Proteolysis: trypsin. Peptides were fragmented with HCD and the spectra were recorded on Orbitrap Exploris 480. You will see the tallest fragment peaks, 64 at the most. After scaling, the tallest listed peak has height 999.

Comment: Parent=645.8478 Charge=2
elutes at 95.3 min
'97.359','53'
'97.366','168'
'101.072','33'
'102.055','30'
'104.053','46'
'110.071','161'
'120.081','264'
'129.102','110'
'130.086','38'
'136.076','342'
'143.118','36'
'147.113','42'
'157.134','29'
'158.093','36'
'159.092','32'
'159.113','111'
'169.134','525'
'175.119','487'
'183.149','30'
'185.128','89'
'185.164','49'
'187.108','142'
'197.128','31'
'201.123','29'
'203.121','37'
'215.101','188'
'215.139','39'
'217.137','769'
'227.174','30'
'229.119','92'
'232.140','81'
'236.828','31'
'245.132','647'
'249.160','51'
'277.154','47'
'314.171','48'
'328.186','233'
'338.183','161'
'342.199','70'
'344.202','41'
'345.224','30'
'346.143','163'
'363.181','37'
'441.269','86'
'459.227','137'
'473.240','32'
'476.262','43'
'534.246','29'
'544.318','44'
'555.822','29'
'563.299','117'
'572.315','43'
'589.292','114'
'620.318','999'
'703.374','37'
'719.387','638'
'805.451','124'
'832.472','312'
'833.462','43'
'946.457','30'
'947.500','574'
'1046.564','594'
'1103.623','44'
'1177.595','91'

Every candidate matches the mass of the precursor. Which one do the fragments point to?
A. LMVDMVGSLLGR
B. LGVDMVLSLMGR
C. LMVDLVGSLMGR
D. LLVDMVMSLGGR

C, that is, LMVDLVGSLMGR.

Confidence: 0.99
Peak annotations: [(104.053, "imm(M)"), (158.093, "y1-NH3"), (175.119, "y1"), (187.108, "internal VD-CO"), (201.123, "internal SL"), (215.101, "internal VD"), (217.137, "a2"), (229.119, "internal DL"), (232.140, "y2"), (245.132, "b2"), (328.186, "internal VDL"), (344.202, "b3"), (346.143, "internal MVD"), (363.181, "y3"), (459.227, "b4"), (476.262, "y4"), (544.318, "a5"), (563.299, "y5"), (572.315, "b5"), (620.318, "y6"), (719.387, "y7"), (832.472, "y8"), (947.500, "y9"), (1046.564, "y10")]